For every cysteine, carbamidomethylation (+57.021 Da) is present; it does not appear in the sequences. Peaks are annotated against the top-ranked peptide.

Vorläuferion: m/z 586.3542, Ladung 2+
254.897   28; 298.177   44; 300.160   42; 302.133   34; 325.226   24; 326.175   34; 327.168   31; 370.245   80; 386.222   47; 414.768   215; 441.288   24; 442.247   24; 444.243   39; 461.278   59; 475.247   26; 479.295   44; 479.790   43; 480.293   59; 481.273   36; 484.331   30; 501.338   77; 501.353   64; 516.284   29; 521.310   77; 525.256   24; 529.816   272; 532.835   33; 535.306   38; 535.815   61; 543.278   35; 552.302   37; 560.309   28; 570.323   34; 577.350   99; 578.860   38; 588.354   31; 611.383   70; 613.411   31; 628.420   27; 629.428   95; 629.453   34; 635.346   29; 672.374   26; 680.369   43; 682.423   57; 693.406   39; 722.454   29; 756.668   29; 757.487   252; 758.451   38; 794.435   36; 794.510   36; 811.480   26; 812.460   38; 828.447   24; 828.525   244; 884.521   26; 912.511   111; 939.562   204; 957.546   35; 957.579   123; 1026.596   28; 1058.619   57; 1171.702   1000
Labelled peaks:
ion	m/z
int. TEA	302.133
b3-H2O	326.175
y3-H2O	370.245
y8++	414.768
y9++	479.295
y4	501.338
y10-NH3++	521.310
b6-H2O	525.256
y10++	529.816
b6	543.278
prec-H2O++	577.350
y5	629.428
y7	757.487
y8	828.525
a9	884.521
b9	912.511
y9-H2O	939.562
y9	957.579
y10	1058.619
prec	1171.702
Best hit: LTEAGAKIQIK
Certainty: 0.99
Mods: none
Elemental formula: C52H94N14O16
Monoisotopic mass: 1170.6972 Da
Error: -2.9 ppm
Protein's organism: Caulobacter vibrioides
Measured neutral mass: 1170.694 Da

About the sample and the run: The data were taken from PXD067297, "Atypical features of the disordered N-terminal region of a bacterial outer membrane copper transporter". The sample under study is from Caulobacter vibrioides NA1000. Cleavage enzyme: trypsin. The instrument was timsTOF Pro.